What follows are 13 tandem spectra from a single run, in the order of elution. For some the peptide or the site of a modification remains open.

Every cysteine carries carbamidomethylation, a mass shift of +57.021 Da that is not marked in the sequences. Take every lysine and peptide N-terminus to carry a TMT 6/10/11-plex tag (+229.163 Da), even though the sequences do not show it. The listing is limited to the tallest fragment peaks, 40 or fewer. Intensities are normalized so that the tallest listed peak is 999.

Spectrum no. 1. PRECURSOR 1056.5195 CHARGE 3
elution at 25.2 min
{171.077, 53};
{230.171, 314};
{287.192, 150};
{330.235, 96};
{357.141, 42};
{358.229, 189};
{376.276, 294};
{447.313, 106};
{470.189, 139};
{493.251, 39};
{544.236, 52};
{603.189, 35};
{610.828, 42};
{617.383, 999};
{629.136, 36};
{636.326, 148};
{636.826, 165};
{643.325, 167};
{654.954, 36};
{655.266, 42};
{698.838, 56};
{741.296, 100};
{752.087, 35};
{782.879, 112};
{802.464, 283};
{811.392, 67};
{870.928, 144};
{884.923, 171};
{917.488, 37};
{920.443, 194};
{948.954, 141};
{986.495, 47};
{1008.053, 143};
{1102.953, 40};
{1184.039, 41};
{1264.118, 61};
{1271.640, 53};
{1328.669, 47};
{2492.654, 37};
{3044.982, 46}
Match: GAP(ox)GDRGEAGP(ox)P(ox)GPAGFAGP(ox)P(ox)GADGQP(ox)GAK
Confidence: 0.70
Not ruled out: something unlisted - 0.30
Fragment assignments:
internal P(ox)G 171.08
intact tag 230.17
b1+ 287.19
a2+ 330.24
internal AP(ox)GD 357.14
b2+ 358.23
y1+ 376.28
y2+ 447.31
internal P(ox)P(ox)GAD 470.19
b8++ 493.25
y4+ 617.38
y11++ 636.33
y11++ 13C 636.83
b5+ 643.33
b13++ 698.84
b15++ 782.88
y6+ 802.46
b16++ 811.39
b17++ 884.92
y7+ 917.49
b18++ 920.44
b19++ 948.95
y11+ 1271.64
y12+ 1328.67

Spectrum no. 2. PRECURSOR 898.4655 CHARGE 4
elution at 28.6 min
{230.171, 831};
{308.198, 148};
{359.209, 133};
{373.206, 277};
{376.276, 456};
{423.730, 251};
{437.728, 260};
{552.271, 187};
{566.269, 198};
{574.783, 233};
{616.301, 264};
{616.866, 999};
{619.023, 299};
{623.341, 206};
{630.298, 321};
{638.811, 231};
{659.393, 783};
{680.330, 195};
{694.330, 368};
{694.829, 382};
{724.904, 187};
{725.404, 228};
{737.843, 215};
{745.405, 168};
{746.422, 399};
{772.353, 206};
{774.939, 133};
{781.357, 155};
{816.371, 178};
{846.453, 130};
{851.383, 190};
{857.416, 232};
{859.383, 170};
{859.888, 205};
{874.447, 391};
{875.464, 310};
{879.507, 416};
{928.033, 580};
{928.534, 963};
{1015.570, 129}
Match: TREEEPCQQSSSSPPLVTDKESPGEK selected as M+1
Confidence: 0.99
Not ruled out: none close
Mods: only the fixed ones
Explained intensity: 83%
Fragment assignments:
intact tag 230.17
internal PPL 308.20
b4++ 373.21
y1+ 376.28
b5++ 437.73
b7++ 566.27
y7++ 616.87
y13+++ 619.02
internal PPLVTD 623.34
b8++ 630.30
y4+ 659.39
b9++ 694.33
b9++ 13C 694.83
y9++ 724.90
y9++ 13C 725.40
b10++ 737.84
b4+ 745.41
y5+ 746.42
b11-H2O++ 772.35
b11++ 781.36
a5+ 846.45
b5-NH3+ 857.42
b13-H2O++ 859.38
b13-H2O++ 13C 859.89
b5+ 874.45
y6+ 875.46
y12++ 879.51
y13++ 928.03
y13++ 13C 928.53

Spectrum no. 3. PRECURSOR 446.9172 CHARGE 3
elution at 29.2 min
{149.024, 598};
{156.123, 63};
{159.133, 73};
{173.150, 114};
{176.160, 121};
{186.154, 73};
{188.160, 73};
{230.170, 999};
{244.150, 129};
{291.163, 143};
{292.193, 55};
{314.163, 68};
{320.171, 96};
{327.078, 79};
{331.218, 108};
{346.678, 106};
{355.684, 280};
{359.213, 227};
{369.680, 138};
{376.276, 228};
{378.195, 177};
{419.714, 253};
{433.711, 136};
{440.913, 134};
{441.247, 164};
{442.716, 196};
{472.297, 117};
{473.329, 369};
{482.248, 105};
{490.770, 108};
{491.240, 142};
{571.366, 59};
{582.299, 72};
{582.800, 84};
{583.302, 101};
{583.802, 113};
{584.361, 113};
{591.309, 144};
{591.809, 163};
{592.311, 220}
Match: EIVEQPK plus a calcium ion in place of two protons (+37.947 Da), site not determined
Confidence: 0.90
Not ruled out: none close
Protein match: Myosin-binding protein C, fast-type (Mybpc2, Q5XKE0)
Fragment assignments:
intact tag 230.17
a1+ 331.22
b1+ 359.21
y1+ 376.28
p-H2O+++ 440.91
p-H2O+++ 13C 441.25
b2+ 472.30
y2+ 473.33
y6++ 490.77
b3+ 571.37
y3-NH3+ 584.36

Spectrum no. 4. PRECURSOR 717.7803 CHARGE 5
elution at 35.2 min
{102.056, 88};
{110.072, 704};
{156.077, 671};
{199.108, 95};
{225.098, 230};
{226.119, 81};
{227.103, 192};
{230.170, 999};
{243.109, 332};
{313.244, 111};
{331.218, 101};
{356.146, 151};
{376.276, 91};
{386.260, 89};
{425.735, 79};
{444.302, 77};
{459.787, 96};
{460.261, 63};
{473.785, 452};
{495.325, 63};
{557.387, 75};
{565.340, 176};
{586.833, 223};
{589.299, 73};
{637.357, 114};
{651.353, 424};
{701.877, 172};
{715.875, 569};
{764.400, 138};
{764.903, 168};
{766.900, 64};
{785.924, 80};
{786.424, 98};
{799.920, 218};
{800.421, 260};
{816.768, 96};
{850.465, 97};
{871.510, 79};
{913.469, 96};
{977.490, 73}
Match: TEEKPEEEPAPEEHKPQSLQELVSH
Confidence: 0.99
Not ruled out: none close
Mods: only the fixed ones
Mass error: +1.0 ppm
Explained intensity: 81%
Protein match: Ryanodine receptor 1 (Ryr1, E9PZQ0)
Fragment assignments:
immonium E 102.06
immonium H 110.07
y1+ 156.08
internal PE-CO 199.11
y2-H2O+ 225.10
internal PQ 226.12
internal PE 227.10
intact tag 230.17
y2+ 243.11
b1+ 331.22
internal PEE 356.15
b2+ 460.26
b4++ 473.79
internal HK 495.33
b6++ 586.83
b3+ 589.30
b7++ 651.35
b8++ 715.88
b9++ 764.40
b9++ 13C 764.90
b10++ 799.92
b10++ 13C 800.42
b15+++ 816.77
internal PEEHK 850.47
b13++ 977.49

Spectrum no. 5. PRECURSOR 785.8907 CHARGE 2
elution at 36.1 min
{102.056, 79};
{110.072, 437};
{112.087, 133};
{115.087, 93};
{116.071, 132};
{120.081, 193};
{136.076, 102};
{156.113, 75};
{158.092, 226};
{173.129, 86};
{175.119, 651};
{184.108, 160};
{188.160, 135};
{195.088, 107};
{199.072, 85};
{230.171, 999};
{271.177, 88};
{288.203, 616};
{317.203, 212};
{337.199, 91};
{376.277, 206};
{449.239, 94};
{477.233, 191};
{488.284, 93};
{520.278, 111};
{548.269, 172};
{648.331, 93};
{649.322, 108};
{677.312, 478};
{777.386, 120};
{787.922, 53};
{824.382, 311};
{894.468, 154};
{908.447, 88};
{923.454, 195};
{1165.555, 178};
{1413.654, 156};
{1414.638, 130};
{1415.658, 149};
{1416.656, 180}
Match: SCAEFVSGSQ(deam)LR
Confidence: 0.95
Not ruled out: none close
Mods: deamidation on Q10
Mass error: +0.5 ppm
Explained intensity: 64%
Protein match: ATP synthase peripheral stalk subunit d, mitochondrial (Atp5pd, Q9DCX2)
Fragment assignments:
immonium E 102.06
immonium R-NH3 112.09
immonium F 120.08
y1-NH3+ 158.09
y1+ 175.12
intact tag 230.17
y2-NH3+ 271.18
y2+ 288.20
b1+ 317.20
a2+ 449.24
b2+ 477.23
a3+ 520.28
b3+ 548.27
y6+ 648.33
a4+ 649.32
b4+ 677.31
b5+ 824.38
y8+ 894.47
b6+ 923.45

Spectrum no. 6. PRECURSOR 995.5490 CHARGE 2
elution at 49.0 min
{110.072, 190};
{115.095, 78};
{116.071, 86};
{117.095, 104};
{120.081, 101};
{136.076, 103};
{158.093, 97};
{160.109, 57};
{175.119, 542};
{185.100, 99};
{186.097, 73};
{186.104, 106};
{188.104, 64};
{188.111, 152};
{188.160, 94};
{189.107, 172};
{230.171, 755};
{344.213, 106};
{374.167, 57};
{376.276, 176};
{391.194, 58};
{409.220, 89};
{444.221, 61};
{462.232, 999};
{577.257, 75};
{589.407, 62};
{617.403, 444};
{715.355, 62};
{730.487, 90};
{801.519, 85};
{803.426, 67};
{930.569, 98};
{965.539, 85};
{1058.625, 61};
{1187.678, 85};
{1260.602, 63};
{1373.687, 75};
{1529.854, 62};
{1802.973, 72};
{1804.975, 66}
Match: SRRVAEQELLDASER selected as M+2
Confidence: 0.90
Not ruled out: none close
Mods: only the fixed ones
Explained intensity: 46%
Protein match: Myosin-4 (Myh4, Q5SX39)
Fragment assignments:
y1-NH3+ 158.09
y1+ 175.12
intact tag 230.17
y3-NH3+ 374.17
y3+ 391.19
y4-H2O+ 444.22
y4+ 462.23
y5+ 577.26
y7+ 803.43
y11+ 1260.60

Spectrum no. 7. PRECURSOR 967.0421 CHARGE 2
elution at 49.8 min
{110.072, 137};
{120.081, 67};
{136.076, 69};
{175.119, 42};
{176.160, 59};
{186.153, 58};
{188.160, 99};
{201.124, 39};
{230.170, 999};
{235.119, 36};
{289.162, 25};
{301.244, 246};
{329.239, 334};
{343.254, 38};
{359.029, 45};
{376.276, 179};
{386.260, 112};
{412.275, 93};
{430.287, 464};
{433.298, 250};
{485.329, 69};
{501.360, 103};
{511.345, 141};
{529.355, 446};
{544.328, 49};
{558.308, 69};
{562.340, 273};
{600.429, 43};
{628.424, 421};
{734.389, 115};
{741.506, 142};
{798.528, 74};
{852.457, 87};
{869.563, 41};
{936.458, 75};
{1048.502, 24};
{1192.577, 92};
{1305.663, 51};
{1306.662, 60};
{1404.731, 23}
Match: VTVVLGAQW(ox)GDEGK
Confidence: 0.90
Not ruled out: none close
Mods: oxidation on W9
Mass error: -1.3 ppm
Explained intensity: 82%
Fragment assignments:
internal TV 201.12
intact tag 230.17
a1+ 301.24
b1+ 329.24
y1+ 376.28
b2-H2O+ 412.28
b2+ 430.29
y2+ 433.30
a3+ 501.36
b3-H2O+ 511.35
b3+ 529.36
y3-H2O+ 544.33
y3+ 562.34
a4+ 600.43
b4+ 628.42
y5+ 734.39
b5+ 741.51
b6+ 798.53
b7+ 869.56
y6+ 936.46
y9+ 1192.58
y10+ 1305.66
y10+ 13C 1306.66
y11+ 1404.73

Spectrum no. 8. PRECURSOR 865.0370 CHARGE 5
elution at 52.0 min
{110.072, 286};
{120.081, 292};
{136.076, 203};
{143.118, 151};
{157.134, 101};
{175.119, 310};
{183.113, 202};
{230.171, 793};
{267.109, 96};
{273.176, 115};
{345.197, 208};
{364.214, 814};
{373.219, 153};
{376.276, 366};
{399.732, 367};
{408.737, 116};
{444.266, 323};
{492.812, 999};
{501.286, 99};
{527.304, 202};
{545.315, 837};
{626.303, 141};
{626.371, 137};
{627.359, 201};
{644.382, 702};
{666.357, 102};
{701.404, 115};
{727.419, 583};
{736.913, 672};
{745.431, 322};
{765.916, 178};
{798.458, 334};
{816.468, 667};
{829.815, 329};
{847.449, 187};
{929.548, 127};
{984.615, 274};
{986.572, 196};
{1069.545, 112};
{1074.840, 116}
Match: DVTVTAIGIGDMFHETHESENLYSIACDKPQQVR selected as M+2
Confidence: 0.60
Not ruled out: DVTVTAIGIGDMFHETHESEN(deam)LYSIACDKPQQVR selected as M+1 - 0.30
The 1 Da shift has two readings: isotope or deamidation.
Protein match: Collagen alpha-2(VI) chain (Col6a2, Q02788)
Fragment assignments for the leading candidate:
immonium H 110.07
immonium F 120.08
immonium Y 136.08
y1+ 175.12
intact tag 230.17
internal HE 267.11
b1+ 345.20
b2+ 444.27
y6++ 492.81
b3-H2O+ 527.30
b3+ 545.32
b4-H2O+ 626.37
y5+ 627.36
b4+ 644.38
b5-H2O+ 727.42
b5+ 745.43
y11++ 765.92
b6-H2O+ 798.46
b6+ 816.47
y12++ 847.45
b7+ 929.55
y6+ 984.62
b8+ 986.57

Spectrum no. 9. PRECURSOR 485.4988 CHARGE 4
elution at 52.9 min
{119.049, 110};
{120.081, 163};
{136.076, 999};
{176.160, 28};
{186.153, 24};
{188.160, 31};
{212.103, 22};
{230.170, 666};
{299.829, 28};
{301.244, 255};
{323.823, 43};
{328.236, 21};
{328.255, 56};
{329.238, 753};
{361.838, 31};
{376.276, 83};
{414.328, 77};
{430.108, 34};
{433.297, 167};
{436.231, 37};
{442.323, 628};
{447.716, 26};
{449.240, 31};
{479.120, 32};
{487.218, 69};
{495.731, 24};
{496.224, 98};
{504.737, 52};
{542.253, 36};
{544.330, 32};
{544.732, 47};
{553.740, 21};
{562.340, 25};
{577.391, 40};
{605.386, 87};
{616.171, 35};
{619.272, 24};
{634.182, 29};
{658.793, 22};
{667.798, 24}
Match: unidentified

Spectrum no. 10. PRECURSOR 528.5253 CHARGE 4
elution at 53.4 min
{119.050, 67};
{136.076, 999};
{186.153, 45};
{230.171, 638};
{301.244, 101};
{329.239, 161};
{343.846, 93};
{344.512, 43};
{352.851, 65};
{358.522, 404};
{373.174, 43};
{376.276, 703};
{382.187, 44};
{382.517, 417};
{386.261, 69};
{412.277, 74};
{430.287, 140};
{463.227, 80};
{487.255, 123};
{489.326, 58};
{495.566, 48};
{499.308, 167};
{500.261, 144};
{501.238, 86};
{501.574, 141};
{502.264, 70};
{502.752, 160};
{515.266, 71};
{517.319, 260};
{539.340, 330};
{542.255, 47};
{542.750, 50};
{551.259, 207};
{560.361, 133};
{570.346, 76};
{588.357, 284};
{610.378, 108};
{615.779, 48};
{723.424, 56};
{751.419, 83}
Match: VTSAYLQDIENAYK and a calcium ion in place of two protons (+37.947 Da), position not fixed by the fragments
Confidence: 0.90
Not ruled out: none close
Protein match: NADH dehydrogenase [ubiquinone] 1 alpha subcomplex subunit 10, mitochondrial (Ndufa10, Q99LC3)
Fragment assignments:
immonium Y 136.08
intact tag 230.17
a1+ 301.24
b1+ 329.24
y1+ 376.28
b2-H2O+ 412.28
b2+ 430.29
a3+ 489.33
b3-H2O+ 499.31
y6++ 502.75
b3+ 517.32
y2+ 539.34
y7-H2O++ 551.26
a4+ 560.36
b4-H2O+ 570.35
b4+ 588.36
y3+ 610.38
y8-NH3++ 615.78
a5+ 723.42
b5+ 751.42

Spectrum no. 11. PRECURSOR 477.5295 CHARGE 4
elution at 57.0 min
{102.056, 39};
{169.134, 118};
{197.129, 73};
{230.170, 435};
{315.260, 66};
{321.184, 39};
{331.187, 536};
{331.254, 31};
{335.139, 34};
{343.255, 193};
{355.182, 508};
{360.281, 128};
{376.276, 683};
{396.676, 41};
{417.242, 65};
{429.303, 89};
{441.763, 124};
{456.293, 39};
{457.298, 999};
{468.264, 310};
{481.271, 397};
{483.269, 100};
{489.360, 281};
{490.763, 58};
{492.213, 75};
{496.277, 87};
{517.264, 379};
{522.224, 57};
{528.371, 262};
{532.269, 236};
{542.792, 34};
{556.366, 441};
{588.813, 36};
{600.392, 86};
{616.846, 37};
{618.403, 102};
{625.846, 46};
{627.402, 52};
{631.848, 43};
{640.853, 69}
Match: LNVAPVSDIIEIK, carrying a calcium ion in place of two protons (+37.947 Da) at an undetermined site
Confidence: 0.90
Not ruled out: none close
Protein match: Electron transfer flavoprotein subunit alpha, mitochondrial (Etfa, Q99LC5)
Fragment assignments:
internal PV-CO 169.13
internal PV 197.13
intact tag 230.17
a1+ 315.26
b1+ 343.26
y1+ 376.28
a2+ 429.30
y5++ 441.76
b2+ 457.30
y2+ 489.36
y6-NH3++ 490.76
a3+ 528.37
y7++ 542.79
b3+ 556.37
b4+ 627.40
y9-H2O++ 631.85
y9++ 640.85

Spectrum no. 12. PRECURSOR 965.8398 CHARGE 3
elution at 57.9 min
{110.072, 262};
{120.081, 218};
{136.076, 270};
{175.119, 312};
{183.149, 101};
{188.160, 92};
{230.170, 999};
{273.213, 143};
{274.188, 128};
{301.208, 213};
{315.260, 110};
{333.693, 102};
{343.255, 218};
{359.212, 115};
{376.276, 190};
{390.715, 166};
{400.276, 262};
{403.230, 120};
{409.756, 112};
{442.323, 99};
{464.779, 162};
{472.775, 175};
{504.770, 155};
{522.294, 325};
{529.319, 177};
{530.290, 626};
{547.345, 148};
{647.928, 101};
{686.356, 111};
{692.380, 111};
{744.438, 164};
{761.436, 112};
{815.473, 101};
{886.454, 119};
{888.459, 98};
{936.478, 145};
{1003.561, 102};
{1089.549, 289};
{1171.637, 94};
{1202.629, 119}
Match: EKP(ox)DDPLNYFIGGCAGGLTLGAR
Confidence: 0.30
Not ruled out: EKPDDP(ox)LNYFIGGCAGGLTLGAR - 0.10; something unlisted - 0.60
The doubt is over which residue is modified.
Fragment assignments for the leading candidate:
immonium F 120.08
immonium Y 136.08
y1+ 175.12
intact tag 230.17
b1+ 359.21
b4++ 472.78
b5++ 530.29
b8++ 692.38
y8+ 744.44
y9+ 815.47
y12+ 1089.55
y13+ 1202.63

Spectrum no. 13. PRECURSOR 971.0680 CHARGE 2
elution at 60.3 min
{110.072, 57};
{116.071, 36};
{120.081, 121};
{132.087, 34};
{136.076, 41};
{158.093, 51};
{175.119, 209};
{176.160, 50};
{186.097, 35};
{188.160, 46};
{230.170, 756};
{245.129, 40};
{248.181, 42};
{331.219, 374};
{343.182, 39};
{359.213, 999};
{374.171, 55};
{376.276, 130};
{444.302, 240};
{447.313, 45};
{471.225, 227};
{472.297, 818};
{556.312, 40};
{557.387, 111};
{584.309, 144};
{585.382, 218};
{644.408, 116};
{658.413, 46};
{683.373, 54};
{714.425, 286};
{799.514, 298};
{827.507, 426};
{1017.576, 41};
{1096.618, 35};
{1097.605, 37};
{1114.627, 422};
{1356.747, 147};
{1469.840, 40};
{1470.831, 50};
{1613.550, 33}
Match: no reliable match

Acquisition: organism=Mus musculus. Experimental condition: strain: C57BL/6 background; material: tibialis anterior muscle; health: mixed: healthy and Duchenne muscular dystrophy models; time: 80 weeks of age; multiplexed genotypes: wild type, mdx, mdx52 (3 mice each); fraction: IEF fraction 46. Protease for the digest: trypsin. Run on Q Exactive, fragmented with HCD.